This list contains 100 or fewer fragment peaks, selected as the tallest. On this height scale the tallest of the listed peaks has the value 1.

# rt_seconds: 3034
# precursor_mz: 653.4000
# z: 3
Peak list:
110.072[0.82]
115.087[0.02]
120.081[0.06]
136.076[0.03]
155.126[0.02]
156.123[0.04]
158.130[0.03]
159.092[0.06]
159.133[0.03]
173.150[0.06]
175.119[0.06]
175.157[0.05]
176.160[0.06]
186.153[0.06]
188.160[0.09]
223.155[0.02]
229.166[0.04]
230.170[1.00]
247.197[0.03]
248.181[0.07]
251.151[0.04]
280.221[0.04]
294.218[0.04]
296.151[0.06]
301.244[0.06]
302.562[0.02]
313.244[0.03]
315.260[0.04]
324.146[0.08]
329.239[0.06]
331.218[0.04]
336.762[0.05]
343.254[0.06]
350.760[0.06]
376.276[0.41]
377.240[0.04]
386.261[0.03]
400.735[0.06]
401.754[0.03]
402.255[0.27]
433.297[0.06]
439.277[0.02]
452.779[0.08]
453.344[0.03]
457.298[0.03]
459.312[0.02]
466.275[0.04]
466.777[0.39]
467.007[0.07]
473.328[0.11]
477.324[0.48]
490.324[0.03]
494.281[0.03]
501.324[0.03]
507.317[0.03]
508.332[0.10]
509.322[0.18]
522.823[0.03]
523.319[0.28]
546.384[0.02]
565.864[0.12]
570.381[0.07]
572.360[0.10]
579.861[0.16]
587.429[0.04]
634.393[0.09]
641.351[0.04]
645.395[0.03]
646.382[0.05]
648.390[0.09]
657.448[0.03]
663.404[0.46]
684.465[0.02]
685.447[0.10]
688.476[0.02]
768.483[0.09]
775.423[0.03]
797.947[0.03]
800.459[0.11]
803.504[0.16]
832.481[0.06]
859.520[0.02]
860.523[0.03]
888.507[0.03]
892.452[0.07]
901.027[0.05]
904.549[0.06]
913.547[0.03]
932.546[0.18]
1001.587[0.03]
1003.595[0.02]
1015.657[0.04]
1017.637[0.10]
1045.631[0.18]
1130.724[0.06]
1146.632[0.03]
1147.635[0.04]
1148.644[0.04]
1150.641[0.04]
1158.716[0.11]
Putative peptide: (+229.16)-TK(+229.16)DELLHWTK(+229.16)
Est. probability: 0.90
Intensity explained: 63%
Source protein: Titin (Ttn, A2ASS6)
Protein positions: 2040-2049
Species: Mus musculus
Order not shown by the fragments: none
Matched peaks:
- imm H, 110.072
- imm W, 159.092
- int(LH-CO), 223.155
- tag ion, 230.170
- int(LH), 251.151
- int(HW-CO), 296.151
- int(HW), 324.146
- b1, 331.218
- y1, 376.276
- y4²⁺, 400.735
- b3²⁺, 402.255
- y2-H2O, 459.312
- b4²⁺, 466.777
- y2, 477.324
- b5²⁺, 523.319
- b6²⁺, 579.861
- y3-H2O, 645.395
- y3-NH3, 646.382
- b7²⁺, 648.390
- y3, 663.404
- b2, 688.476
- y4, 800.459
- b3, 803.504
- a4, 904.549
- y5, 913.547
- b4, 932.546
- a5, 1017.637
- b5, 1045.631
- a6, 1130.724
- b6, 1158.716

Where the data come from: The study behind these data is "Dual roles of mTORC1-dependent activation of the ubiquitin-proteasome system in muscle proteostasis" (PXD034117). In terms of species, the sample is from Mus musculus. Sample conditions: material: skeletal muscle. Proteins were digested with trypsin. Spectra were acquired on Q Exactive HF.